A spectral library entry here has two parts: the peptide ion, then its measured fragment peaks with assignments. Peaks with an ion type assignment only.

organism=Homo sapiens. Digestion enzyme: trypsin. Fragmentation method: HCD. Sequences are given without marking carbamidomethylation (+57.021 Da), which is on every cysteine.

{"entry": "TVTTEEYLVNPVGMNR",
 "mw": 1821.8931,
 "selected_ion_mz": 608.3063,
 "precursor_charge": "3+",
 "mzs": [129.1025, 136.0759, 157.0981, 173.1285, 175.1189, 201.1229, 214.1184, 284.1600, 289.1616, 302.1724, 311.1711, 337.1780, 420.2057, 461.1853, 477.2243, 576.2941, 661.3071, 673.3444, 770.3635, 787.3857, 806.3583, 824.3623, 869.4306, 886.4537, 919.4420, 937.4556, 999.5325, 1162.6046],
 "intensities": [13, 28, 2, 72, 6, 26, 5, 6, 3, 3, 3, 28, 3, 5, 59, 24, 5, 100, 4, 61, 19, 7, 4, 25, 16, 6, 4, 5],
 "ion": ["internal-VG-CO", "imm Y", "internal-VG", "a2", "y1", "b2", "internal-VN", "b3-H2O", "y2", "b3", "internal-VNP", "y6 2+", "y3", "internal-TTEE", "y4", "y5", "b6", "y6", "y7-NH3", "y7", "b7-H2O", "b7", "y8-NH3", "y8", "b8-H2O", "b8", "y9", "y10"]}
Certainty: 0.99

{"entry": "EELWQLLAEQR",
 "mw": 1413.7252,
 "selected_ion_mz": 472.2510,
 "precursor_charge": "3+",
 "mzs": [159.0919, 175.1190, 241.0819, 259.0940, 300.1696, 303.1785, 315.1444, 354.1660, 432.2215, 503.2577, 540.2426, 616.3431, 729.4262],
 "intensities": [27, 6, 4, 9, 8, 31, 6, 7, 11, 100, 19, 55, 17],
 "ion": ["imm W", "y1", "b2-H2O", "b2", "internal-LW", "y2", "internal-WQ", "b3-H2O", "y3", "y4", "b4-H2O", "y5", "y6"]}
Certainty: 0.99

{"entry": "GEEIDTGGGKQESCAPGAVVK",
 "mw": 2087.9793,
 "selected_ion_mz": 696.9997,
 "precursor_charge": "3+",
 "mzs": [102.0549, 129.1018, 130.0860, 147.1121, 159.0758, 186.1235, 187.0708, 217.0816, 226.1177, 241.0821, 246.1804, 259.0920, 288.1188, 298.1031, 316.1127, 325.1864, 345.2490, 401.2023, 424.2574, 429.1994, 473.3069, 570.3586, 637.3351, 641.3963, 665.8441, 666.3405, 694.3530, 722.8618, 773.3843, 773.8845, 801.4277, 821.8942, 822.3895, 830.8975, 878.4335, 878.9309, 887.4404, 942.9586, 951.9636, 1017.5070, 1145.5544],
 "intensities": [16, 24, 6, 11, 52, 3, 100, 3, 10, 3, 17, 3, 3, 6, 70, 10, 8, 10, 5, 6, 3, 43, 5, 15, 3, 3, 11, 37, 34, 41, 12, 11, 14, 63, 2, 7, 24, 7, 12, 11, 10],
 "ion": ["imm E", "y1-H2O", "y1-NH3", "y1", "a2", "internal-GK", "b2", "internal-DT", "internal-APG", "internal-EE-H2O", "y2", "internal-EE", "a3", "b3-H2O", "b3", "internal-PGAV", "y3", "a4", "internal-PGAVV", "b4", "y5", "y6", "y12 2+", "y7", "y13 2+", "y13 2+ 13C", "y14 2+", "y15 2+", "y16 2+", "y16 2+ 13C", "y8", "y17-H2O 2+", "y17-NH3 2+", "y17 2+", "y18-H2O 2+", "y18-NH3 2+", "y18 2+", "y19-H2O 2+", "y19 2+", "y10", "y11"]}
Certainty: 0.99